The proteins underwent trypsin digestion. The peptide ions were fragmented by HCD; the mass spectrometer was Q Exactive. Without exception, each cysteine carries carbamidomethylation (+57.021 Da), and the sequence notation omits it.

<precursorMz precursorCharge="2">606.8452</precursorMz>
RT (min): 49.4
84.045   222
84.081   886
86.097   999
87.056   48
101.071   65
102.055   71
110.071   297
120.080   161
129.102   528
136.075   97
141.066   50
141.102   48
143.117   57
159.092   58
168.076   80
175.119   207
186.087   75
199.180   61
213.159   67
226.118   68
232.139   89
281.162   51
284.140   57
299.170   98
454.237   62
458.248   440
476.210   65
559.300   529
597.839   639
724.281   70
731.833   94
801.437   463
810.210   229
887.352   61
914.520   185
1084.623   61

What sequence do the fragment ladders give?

For the precursor at m/z 606.8452 in charge state 2+, the neutral mass is 1211.676 Da.

Beginning at water plus a proton (19.018), read the y ions from the C-terminus:
y1 175.119: +156.101 = R
y3 458.248: +283.129 = possibly P + W
y4 559.300: +101.052 = T
y ion 801.437: +242.137 = possibly E + L/I, or K + N
y ion 914.520: +113.083 = L/I
y ion 1084.623: +170.103 = possibly A + V, or G + L/I
Remaining mass between the last y ion and MH+: 128.06 = Q

b fragments, read from the N-terminus, starting with one proton (1.007):
b2 186.087: +185.080 = possibly A + N, or G + Q
b3 299.170: +113.083 = L/I

The complement of y 1084.623 lies 57.02 from b 186.087: G

The steps fix QGLL<gap 242.137>T<gap 283.129>R, where a mass stands for residues that they leave open. Read L as L or I.

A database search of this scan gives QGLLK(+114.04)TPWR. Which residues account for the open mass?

The gap of 242.137 is K(+114.04), calculated 242.138.
The gap of 283.129 is PW, calculated 283.132.
The peptide's calculated mass is 1211.677 Da.

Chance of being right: 99%
Explained peaks: 84.045: immonium Q-NH3, 86.097: immonium L/I, 101.071: a1+, 159.092: immonium W, 168.076: b2-H2O+, 175.119: y1+, 186.087: b2+, 281.162: b3-H2O+, 284.140: internal PW, 299.170: b3+, 458.248: y3+, 559.300: y4+, 597.839: prec-H2O++, 801.437: y5+, 914.520: y6+, 1084.623: y8+